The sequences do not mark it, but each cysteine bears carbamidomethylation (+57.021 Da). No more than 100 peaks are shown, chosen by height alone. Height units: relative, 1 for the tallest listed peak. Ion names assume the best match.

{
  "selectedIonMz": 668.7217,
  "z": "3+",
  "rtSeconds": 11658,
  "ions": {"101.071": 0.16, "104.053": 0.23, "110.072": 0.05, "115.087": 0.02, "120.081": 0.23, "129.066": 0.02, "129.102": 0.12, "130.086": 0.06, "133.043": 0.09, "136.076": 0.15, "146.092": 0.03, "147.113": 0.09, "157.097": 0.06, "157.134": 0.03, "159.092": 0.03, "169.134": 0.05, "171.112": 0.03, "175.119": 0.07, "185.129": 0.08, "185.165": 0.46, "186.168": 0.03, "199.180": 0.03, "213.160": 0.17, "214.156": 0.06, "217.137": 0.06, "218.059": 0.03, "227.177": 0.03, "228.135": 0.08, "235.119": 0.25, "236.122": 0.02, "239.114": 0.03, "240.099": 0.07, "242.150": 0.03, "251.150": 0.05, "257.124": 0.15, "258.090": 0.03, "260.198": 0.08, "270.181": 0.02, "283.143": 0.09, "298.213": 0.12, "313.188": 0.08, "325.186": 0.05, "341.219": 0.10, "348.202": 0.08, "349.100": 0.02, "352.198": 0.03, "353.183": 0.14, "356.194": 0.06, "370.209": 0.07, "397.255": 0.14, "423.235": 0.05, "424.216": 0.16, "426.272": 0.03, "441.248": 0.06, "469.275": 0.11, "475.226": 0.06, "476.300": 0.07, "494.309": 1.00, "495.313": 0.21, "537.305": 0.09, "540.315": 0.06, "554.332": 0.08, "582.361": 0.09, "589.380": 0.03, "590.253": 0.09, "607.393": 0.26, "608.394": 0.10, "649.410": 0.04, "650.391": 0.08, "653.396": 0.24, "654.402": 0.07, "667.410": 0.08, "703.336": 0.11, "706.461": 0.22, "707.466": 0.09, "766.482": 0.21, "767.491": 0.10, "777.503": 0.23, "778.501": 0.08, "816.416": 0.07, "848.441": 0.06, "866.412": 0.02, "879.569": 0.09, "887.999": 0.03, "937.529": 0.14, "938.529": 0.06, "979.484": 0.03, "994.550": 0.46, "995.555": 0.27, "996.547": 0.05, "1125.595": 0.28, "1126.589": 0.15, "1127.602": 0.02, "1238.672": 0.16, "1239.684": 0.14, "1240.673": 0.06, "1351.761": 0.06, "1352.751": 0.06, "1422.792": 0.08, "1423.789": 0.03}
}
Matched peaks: 101.071 (Q immonium) | 104.053 (M immonium) | 110.072 (H immonium) | 129.102 (y1-H2O) | 130.086 (y1-NH3) | 133.043 (C(cam) immonium) | 147.113 (y1) | 157.134 (internal-IA-CO) | 171.112 (internal-AV) | 185.129 (internal-IA) | 185.165 (a2) | 186.168 (a2 13C) | 199.180 (internal-IL-CO) | 213.160 (b2) | 214.156 (internal-QI-CO) | 218.059 (internal-GC) | 227.177 (internal-IL) | 228.135 (internal-VQ) | 235.119 (internal-PH) | 236.122 (internal-PH 13C) | 242.150 (internal-QI) | 251.150 (internal-HL) | 257.124 (internal-QQ) | 260.198 (y2) | 298.213 (internal-IAI) | 313.188 (internal-QIA) | 341.219 (b3) | 348.202 (internal-LPH) | 349.100 (internal-MGC) | 356.194 (internal-VQQ) | 370.209 (internal-QQI) | 397.255 (y3) | 426.272 (internal-QIAI) | 441.248 (internal-QQIA) | 469.275 (b4) | 476.300 (y4-H2O) | 494.309 (y4) | 495.313 (y4 13C) | 582.361 (b5) | 607.393 (y5) | 608.394 (y5 13C) | 653.396 (b6) | 654.402 (b6 13C) | 706.461 (y6) | 707.466 (y6 13C) | 766.482 (b7) | 767.491 (b7 13C) | 777.503 (y7) | 778.501 (y7 13C) | 879.569 (b8) | 937.529 (y8) | 938.529 (y8 13C) | 994.550 (y9) | 995.555 (y9 13C) | 1125.595 (y10) | 1126.589 (y10 13C) | 1127.602 (y10 13C2) | 1238.672 (y11) | 1239.684 (y11 13C) | 1351.761 (y12) | 1422.792 (y13) | 1423.789 (y13 13C)
Putative peptide: IVQQIAILMGCAVLPHLK, secure, 99%
PTMs: only the fixed ones
Formula: C91H158N24O22S2
Monoisotopic mass: 2003.1424 Da
Share of listed intensity explained: 77%

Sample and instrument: Peptides were produced with trypsin as the protease. The data come from Q Exactive.